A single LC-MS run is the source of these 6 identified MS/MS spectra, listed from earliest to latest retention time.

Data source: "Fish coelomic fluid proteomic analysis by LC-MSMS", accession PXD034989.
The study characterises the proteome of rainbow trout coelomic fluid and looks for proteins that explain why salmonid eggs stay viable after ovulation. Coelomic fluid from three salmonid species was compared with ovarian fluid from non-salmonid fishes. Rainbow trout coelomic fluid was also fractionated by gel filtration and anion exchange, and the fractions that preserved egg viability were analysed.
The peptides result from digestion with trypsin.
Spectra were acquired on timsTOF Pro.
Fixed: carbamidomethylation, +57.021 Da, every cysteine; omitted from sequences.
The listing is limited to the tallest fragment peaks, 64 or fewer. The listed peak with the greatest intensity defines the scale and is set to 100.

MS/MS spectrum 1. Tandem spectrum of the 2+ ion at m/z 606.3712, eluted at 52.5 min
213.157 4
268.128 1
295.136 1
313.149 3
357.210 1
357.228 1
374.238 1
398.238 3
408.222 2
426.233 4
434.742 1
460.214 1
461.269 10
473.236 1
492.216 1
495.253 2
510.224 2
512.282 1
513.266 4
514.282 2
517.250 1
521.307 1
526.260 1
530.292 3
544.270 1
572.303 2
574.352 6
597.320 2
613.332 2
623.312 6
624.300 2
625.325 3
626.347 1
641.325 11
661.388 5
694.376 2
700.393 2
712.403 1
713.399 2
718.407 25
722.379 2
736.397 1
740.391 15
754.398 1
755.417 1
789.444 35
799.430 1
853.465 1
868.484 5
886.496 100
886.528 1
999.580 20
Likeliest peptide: VILPAGSLSQVK [secure]
Calculated monoisotopic mass: 1210.7285 Da | Share of listed intensity explained: 73% | Measured neutral mass: 1210.728 Da | Residues the ladder does not order: V1-I2, Q10-K12
Identified fragments: 886.496 y9, 789.444 y8, 718.407 y7, 999.580 y10, 461.269 y4, 574.352 y5, 661.388 y6, 868.484 y9-H2O, 513.266 int. PAGSLS, 426.233 int. PAGSL, 213.157 b2, 313.149 int. PAGS, 700.393 y7-H2O, 374.238 y3, 434.742 y9-H2O 2+, 357.210 y3-NH3

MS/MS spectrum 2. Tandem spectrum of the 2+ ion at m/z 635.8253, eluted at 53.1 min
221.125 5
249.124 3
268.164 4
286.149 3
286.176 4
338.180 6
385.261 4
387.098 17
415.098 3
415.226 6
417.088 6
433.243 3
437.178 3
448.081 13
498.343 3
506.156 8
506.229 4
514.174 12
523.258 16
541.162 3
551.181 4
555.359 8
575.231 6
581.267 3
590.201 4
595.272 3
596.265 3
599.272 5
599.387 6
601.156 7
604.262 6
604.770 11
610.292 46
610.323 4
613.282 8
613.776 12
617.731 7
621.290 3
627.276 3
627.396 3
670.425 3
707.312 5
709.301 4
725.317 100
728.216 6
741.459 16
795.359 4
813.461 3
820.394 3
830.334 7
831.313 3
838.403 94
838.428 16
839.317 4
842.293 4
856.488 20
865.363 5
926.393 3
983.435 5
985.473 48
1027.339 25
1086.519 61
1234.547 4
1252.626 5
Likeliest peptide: AITFLDSGYQR [secure]
Calculated monoisotopic mass: 1269.6354 Da | Share of listed intensity explained: 54% | Measured neutral mass: 1269.636 Da | Residues the ladder does not order: A1-I2, G8-R11
Identified fragments: 725.317 y6, 838.403 y7, 1086.519 y9, 985.473 y8, 610.292 y5, 523.258 y4, 707.312 y6-H2O, 268.164 b3-H2O, 286.176 b3, 506.229 y4-NH3, 286.149 y2-NH3, 820.394 y7-H2O, 249.124 int. TF, 433.243 b4

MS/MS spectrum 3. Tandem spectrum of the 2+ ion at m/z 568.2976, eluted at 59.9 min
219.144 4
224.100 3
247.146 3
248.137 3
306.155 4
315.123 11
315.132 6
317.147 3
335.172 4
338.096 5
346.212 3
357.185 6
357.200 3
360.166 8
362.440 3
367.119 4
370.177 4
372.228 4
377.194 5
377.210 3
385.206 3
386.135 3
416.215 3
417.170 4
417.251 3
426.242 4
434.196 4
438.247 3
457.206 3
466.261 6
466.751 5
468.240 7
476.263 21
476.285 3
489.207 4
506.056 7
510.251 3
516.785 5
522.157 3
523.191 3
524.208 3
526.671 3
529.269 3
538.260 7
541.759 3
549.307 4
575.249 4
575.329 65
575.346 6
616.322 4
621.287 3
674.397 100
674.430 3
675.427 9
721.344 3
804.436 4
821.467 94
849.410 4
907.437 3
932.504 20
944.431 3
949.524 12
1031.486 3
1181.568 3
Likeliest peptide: DAQFVVVAMR [secure]
Calculated monoisotopic mass: 1134.5856 Da | Share of listed intensity explained: 63% | Measured neutral mass: 1134.581 Da | Residues the ladder does not order: D1-A2, M9-R10
Identified fragments: 674.397 y6, 821.467 y7, 575.329 y5, 476.263 y4, 932.504 y8-NH3, 949.524 y8, 360.166 y3-NH3, 315.132 b3, 377.194 y3, 466.751 y8-NH3 2+, 804.436 y7-NH3, 306.155 y2, 346.212 int. FVV

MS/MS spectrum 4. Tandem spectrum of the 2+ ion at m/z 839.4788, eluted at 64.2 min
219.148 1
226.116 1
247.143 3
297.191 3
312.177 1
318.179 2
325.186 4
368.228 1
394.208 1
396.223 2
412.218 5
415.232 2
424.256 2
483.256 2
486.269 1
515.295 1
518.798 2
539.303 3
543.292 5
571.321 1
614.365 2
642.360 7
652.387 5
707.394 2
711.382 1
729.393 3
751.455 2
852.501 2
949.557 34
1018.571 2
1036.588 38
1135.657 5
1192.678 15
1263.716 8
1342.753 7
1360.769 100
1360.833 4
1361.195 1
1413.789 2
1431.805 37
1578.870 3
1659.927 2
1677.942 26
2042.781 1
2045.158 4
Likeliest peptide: VFAPAGVSPTVLNLHR [secure]
Calculated monoisotopic mass: 1676.9362 Da | Share of listed intensity explained: 93% | Measured neutral mass: 1676.943 Da | Residues the ladder does not order: N13-L14, H15-R16
Identified fragments: 1360.769 y13, 1036.588 y9, 1431.805 y14, 949.557 y8, 1677.942 precursor, 1192.678 y11, 1263.716 y12, 642.360 b7, 1342.753 y13-H2O, 1135.657 y10, 652.387 y5, 543.292 b6, 412.218 int. PAGVS, 325.186 int. PAGV, 247.143 b2, 539.303 y4, 1578.870 y15, 729.393 b8, 1018.571 y9-H2O, 614.365 a7, 852.501 y7, 318.179 b3, 1413.789 y14-H2O, 707.394 y14-H2O 2+, 751.455 y6, 518.798 y9 2+, 415.232 b4, 711.382 b8-H2O, 226.116 int. PAG, 515.295 a6, 219.148 a2, 486.269 b5, 312.177 y2

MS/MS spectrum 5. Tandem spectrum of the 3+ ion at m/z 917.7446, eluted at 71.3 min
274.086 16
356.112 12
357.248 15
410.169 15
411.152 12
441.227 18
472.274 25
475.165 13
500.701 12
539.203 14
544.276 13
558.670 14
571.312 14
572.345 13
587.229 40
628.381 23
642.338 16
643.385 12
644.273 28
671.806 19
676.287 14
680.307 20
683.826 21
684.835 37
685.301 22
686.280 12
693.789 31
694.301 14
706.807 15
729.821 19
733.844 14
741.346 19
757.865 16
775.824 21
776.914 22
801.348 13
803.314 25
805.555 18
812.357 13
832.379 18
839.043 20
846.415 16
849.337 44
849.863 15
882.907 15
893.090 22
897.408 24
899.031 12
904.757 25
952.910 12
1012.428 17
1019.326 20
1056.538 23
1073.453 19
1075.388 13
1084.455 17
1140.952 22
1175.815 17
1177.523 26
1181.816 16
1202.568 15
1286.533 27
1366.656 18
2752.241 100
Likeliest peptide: DGGPTEKDPDCITYM(ox)YYSAVDPIK [probable]
Calculated monoisotopic mass: 2750.2092 Da | Share of listed intensity explained: 11% | Measured neutral mass: 2750.212 Da | Residues the ladder does not order: D1-D10, C11-I12, M15-V20, P22-K24
Identified fragments: 693.789 b13 2+, 472.274 y4, 1012.428 b10, 1202.568 y10, 357.248 y3, 410.169 b5-H2O, 733.844 y12 2+, 539.203 b6-H2O

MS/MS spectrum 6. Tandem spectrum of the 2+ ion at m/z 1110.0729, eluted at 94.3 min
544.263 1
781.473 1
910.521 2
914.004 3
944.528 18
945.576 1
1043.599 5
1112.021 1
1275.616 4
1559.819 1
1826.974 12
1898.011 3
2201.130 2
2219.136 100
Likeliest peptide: FSSAPAVGCWLVPFQAVVQR [probable]
Calculated monoisotopic mass: 2218.1357 Da | Share of listed intensity explained: 92% | Measured neutral mass: 2218.131 Da | Residues the ladder does not order: F1-S3, P5-V7, G8-L11, P13-R20
Identified fragments: 2219.136 precursor, 944.528 y8, 1826.974 y16, 1043.599 y9, 1275.616 b12, 1898.011 y17, 1559.819 y13